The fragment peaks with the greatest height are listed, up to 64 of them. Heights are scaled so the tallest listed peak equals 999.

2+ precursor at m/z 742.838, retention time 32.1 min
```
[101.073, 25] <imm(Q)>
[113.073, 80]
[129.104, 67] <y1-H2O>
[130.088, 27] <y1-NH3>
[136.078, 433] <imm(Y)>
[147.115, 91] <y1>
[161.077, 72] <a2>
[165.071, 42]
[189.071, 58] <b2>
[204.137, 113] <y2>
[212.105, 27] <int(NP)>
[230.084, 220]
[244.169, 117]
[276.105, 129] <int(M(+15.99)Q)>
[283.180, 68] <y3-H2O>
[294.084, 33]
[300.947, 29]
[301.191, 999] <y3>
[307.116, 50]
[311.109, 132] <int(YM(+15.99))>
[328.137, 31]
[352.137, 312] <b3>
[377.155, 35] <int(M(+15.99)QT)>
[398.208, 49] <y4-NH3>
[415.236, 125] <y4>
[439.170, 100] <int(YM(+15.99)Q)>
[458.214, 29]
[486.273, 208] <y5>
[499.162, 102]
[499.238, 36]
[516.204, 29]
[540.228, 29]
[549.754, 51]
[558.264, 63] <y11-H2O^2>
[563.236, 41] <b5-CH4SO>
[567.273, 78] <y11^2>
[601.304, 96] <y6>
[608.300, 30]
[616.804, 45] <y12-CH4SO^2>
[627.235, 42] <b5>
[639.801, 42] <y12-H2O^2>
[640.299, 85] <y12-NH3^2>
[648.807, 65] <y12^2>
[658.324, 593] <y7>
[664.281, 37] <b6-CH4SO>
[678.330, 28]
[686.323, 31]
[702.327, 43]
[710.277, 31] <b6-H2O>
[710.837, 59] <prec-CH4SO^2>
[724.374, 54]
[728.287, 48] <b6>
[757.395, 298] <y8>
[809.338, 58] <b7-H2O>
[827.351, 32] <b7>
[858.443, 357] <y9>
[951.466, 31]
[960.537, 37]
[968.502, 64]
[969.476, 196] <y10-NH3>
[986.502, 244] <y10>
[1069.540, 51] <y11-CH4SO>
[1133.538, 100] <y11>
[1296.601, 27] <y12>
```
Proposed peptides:
- GMYM(+15.99)QTVGDANPGK 99%
PTMs: oxidation on M4 | Molecular formula: C61H97N17O22S2 | Theoretical neutral mass: 1483.6436 Da | Share of listed intensity explained: 83% | Cleavages seen: 12 of 13 | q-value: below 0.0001 | Order taken from the database: G1-M2

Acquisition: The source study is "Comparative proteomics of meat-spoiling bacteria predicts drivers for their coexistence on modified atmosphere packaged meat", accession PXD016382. The digestion used trypsin. The measurements used Q Exactive HF-X as the mass spectrometer and HCD for fragmentation.